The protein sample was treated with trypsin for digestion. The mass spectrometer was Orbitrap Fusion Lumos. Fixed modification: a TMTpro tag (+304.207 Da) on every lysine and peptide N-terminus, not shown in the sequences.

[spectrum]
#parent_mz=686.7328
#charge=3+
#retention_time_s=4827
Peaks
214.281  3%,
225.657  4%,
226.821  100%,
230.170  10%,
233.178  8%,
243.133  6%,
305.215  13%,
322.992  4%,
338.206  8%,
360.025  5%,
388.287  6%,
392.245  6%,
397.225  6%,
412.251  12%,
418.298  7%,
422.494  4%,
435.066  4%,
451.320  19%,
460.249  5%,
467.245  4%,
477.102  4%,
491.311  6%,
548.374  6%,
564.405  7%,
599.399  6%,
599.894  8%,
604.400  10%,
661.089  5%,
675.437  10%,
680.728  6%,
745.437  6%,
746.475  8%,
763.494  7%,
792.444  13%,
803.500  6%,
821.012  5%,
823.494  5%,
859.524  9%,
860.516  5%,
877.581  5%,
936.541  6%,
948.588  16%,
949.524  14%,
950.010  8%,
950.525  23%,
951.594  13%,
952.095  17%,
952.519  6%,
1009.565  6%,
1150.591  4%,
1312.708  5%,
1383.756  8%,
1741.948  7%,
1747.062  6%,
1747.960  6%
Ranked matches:
* SVLAAW(kyn)IADESKR (0.90)
Molecular formula: C79[13C]14H154N20[15N]4O27; Error: -0.0 ppm; Intensity explained: 19%; Bonds covered: 8 of 12; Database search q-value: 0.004; Observed mass: 2057.177 Da; Stretches of unproven order: A8-D9, E10-R13
Assigned peaks: 823.494 -> y4 | 412.251 -> y4 2+ | 1009.565 -> y6 | 1312.708 -> y8 | 1383.756 -> y9 | 392.245 -> b1 | 491.311 -> b2 | 604.400 -> b3 | 675.437 -> b4 | 746.475 -> b5 | 936.541 -> b6 | 680.728 -> parent-H2O 3+ | 305.215 -> intact tag